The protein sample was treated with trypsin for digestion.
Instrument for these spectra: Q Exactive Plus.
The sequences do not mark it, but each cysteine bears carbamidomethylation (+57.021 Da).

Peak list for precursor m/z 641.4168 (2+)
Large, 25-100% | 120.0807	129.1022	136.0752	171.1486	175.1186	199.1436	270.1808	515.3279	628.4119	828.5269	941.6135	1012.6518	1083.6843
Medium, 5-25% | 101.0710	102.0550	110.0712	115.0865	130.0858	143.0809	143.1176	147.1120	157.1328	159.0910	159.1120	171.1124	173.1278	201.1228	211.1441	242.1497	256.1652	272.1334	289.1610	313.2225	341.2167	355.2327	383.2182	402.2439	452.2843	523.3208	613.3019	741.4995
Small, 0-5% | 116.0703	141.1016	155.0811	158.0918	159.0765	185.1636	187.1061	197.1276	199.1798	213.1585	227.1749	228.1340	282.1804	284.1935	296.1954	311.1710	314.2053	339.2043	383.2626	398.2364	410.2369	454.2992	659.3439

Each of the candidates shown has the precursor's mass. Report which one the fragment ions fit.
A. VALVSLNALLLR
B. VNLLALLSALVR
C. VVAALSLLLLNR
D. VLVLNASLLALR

Final answer: C, VVAALSLLLLNR. b and y ions that find a matching peak: 4 for A, 1 for B, 14 for C and 2 for D.

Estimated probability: 0.99
Explained peaks: 115.0865 -> int AA-CO, 143.0809 -> int AA, 143.1176 -> int VA-CO, 158.0918 -> y1-NH3, 171.1124 -> int VA, 171.1486 -> a2, 173.1278 -> int LS-CO, 175.1186 -> y1, 199.1436 -> b2, 199.1798 -> int LL-CO, 201.1228 -> int LS, 227.1749 -> int LL, 228.1340 -> int LN, 242.1497 -> int VAA, 256.1652 -> int AAL, 270.1808 -> b3, 272.1334 -> y2-NH3, 289.1610 -> y2, 296.1954 -> int LSL-H2O, 313.2225 -> a4, 314.2053 -> int LSL, 341.2167 -> b4, 355.2327 -> int VAAL, 402.2439 -> y3, 454.2992 -> b5, 515.3279 -> y4, 523.3208 -> b6-H2O, 628.4119 -> y5, 741.4995 -> y6, 828.5269 -> y7, 941.6135 -> y8, 1012.6518 -> y9, 1083.6843 -> y10